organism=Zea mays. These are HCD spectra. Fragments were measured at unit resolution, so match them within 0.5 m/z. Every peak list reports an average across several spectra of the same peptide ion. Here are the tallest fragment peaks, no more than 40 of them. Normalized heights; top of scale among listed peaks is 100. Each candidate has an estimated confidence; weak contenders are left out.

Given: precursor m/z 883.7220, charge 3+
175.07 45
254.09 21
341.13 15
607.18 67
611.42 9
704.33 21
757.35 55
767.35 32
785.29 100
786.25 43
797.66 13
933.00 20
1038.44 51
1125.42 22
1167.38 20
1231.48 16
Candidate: TM(ox)QHTGIPSSSPNGAENGM(ox)ITESDR (90%)
Modifications: oxidation on M2 and oxidation on M19 | Molecular formula: C104H169N33O44S2 | Monoisotopic mass: 2648.1443 Da | Backbone bonds with an ion: 6 of 24
Assignments:
b7 785.29
y5 607.18
a7 757.35
y9 1038.44
y1 175.07
b7 13C 786.25
b7-H2O 767.35
b11-H2O 1125.42
y4 2+ 254.09
y10 1167.38
y18 2+ 933.00